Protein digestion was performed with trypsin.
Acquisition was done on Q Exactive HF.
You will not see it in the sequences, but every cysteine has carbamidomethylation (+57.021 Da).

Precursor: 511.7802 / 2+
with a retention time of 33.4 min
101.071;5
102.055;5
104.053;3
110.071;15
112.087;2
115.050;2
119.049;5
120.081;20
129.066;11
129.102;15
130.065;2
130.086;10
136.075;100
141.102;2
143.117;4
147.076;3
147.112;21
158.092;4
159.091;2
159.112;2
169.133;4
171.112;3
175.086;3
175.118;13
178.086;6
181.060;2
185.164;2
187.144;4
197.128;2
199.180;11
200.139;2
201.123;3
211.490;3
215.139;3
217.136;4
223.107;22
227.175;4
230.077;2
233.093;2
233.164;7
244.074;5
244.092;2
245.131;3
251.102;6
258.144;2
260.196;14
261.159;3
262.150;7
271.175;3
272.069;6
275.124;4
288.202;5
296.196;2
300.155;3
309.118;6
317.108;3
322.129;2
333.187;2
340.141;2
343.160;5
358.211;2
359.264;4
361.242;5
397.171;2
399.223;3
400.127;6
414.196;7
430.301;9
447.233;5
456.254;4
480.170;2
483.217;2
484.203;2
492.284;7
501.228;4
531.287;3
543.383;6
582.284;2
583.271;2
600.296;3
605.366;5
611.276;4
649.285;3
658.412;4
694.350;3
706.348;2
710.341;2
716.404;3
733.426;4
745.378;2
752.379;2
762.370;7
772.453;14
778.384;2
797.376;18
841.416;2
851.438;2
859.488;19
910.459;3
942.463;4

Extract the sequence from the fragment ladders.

Precursor record: m/z 511.7802 | charge 2+ | neutral mass 1021.546 Da.

Reading the y ions from the C-terminus, with water plus a proton (19.018) as the start:
y1 147.112: +128.094 = K
y2 260.196: +113.084 = L/I
y3 359.264: +99.068 = V
y4 430.301: +71.037 = A
y5 543.383: +113.082 = L/I
y6 658.412: +115.029 = D
y7 772.453: +114.041 = N
y8 859.488: +87.035 = S
Interval from the last y ion to the full peptide (MH+): 163.07 = Y

For the b series, read from the N-terminus and start from a proton (1.007):
b2 251.102: +250.095 = a gap consistent with S + Y
b4 480.170: +229.068 = a gap consistent with D + N

The matching peptide is YSNDIAVIK; 1021.544 Da is its calculated mass. Telling L from I takes more than these masses.

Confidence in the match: 99%
Peak identities: 147.112 (y1) | 260.196 (y2) | 359.264 (y3) | 430.301 (y4) | 543.383 (y5) | 658.412 (y6) | 772.453 (y7) | 859.488 (y8) | 251.102 (b2) | 480.170 (b4) | 129.102 (y1-H2O) | 130.086 (y1-NH3) | 233.093 (b2-H2O) | 223.107 (a2) | 300.155 (int(DIA)) | 317.108 (int(SND)) | 343.160 (int(NDI)) | 399.223 (int(DIAV)) | 414.196 (int(NDIA)) | 136.075 (Imm-Y)